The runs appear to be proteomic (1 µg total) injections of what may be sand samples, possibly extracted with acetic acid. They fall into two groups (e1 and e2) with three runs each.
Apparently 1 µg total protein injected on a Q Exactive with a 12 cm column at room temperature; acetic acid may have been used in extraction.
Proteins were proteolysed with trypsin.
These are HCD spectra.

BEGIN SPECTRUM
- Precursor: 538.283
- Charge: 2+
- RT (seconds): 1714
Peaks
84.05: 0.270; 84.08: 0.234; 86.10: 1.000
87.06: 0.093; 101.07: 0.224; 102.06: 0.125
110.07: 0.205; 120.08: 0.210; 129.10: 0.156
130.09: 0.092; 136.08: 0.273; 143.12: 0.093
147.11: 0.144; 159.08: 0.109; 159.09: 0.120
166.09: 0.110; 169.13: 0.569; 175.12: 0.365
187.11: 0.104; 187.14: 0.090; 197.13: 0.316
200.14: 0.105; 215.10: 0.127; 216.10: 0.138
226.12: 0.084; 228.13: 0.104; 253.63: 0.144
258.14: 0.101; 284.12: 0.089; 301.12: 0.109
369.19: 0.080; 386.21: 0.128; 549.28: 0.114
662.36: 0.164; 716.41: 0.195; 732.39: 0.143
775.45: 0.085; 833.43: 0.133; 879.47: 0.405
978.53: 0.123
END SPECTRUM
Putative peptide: DGQLLYPNR
Posterior probability: 99%
Also possible: none found
Chemical formula: C47H74N14O15
Explained intensity: 39%
Bond coverage: 5 of 8
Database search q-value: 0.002
Measured neutral mass: 1074.551 Da
Order not shown by the fragments: D1-Q3, P7-N8
Explained peaks: 86.10 -> imm L/I, 175.12 -> y1, 136.08 -> imm Y, 84.05 -> imm Q-NH3, 101.07 -> imm Q, 662.36 -> y5, 386.21 -> y3, 549.28 -> y4, 301.12 -> b3, 87.06 -> imm N, 775.45 -> y6, 369.19 -> y3-NH3